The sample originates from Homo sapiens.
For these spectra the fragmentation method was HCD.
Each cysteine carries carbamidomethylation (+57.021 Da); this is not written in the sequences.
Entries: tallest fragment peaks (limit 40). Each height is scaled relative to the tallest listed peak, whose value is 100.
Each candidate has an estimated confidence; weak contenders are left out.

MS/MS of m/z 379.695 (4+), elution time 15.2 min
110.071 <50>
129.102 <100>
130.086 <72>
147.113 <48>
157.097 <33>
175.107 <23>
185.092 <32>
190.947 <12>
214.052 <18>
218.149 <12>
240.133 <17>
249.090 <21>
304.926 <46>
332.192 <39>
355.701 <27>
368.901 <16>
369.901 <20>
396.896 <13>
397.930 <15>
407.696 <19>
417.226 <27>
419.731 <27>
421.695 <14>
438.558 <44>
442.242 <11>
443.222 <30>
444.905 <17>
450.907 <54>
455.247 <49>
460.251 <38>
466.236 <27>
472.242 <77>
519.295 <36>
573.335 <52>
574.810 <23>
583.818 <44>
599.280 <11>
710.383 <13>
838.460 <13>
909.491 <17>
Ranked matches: {"TTM[Oxidation]EKAGAHLQGGAK": 0.99}
Modified residues: oxidation on M3
Elemental formula: C62H106N20O22S
Calculated mass: 1514.7511 Da
Cleavages seen: 12 of 14
Taxon: Homo sapiens
Peak identities: [(129.102, "y1-18"), (472.242, "y14^3"), (130.086, "y1-17"), (573.335, "y6"), (110.071, "imm. H"), (455.247, "y10^2"), (147.113, "y1"), (583.818, "y12^2"), (438.558, "y13^3"), (332.192, "y4"), (460.251, "y5"), (519.295, "y11^2"), (185.092, "b2-18"), (443.222, "y5-17"), (355.701, "y7^2"), (419.731, "y9^2"), (574.810, "y12-18^2"), (175.107, "a2"), (249.090, "TM[Oxidation] internal"), (909.491, "y10"), (838.460, "y9"), (218.149, "y2")]